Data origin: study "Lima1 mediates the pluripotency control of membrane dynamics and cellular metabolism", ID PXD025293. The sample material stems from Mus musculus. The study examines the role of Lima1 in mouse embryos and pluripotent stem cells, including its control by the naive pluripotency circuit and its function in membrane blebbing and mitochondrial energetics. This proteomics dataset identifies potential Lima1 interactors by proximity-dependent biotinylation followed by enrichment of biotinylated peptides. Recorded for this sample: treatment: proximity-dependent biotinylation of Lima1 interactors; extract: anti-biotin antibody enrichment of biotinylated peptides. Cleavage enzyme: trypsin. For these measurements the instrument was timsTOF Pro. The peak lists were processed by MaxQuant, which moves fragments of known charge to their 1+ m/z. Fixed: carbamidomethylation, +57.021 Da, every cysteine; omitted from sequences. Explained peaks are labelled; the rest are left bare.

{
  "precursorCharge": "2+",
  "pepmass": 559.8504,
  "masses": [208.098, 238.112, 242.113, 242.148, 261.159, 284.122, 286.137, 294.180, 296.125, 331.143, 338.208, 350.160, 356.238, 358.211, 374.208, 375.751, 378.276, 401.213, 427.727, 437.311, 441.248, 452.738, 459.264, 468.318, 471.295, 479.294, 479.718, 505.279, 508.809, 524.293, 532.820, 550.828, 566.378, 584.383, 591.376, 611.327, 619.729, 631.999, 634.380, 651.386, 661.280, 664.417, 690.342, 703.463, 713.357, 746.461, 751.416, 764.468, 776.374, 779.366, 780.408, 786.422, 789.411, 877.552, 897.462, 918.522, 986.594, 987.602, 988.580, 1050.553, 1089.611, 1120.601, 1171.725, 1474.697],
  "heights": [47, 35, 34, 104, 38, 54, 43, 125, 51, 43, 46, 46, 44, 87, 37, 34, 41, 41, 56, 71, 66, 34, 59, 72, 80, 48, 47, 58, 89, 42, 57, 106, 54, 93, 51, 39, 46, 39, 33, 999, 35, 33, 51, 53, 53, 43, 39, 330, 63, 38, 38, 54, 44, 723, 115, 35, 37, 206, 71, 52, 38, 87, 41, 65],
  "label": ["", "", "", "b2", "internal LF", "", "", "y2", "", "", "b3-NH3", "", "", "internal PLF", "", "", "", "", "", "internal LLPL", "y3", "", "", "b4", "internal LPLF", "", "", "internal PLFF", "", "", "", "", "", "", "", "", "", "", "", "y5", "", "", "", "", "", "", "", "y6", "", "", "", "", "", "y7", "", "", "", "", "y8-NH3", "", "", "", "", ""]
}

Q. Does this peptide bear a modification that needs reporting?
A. No, nothing to report.

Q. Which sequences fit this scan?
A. LQLLPLFFK
Confidence: 0.99
Other candidates: none in contention

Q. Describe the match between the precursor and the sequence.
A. Computed m/z 559.8523, giving -3.3 ppm error.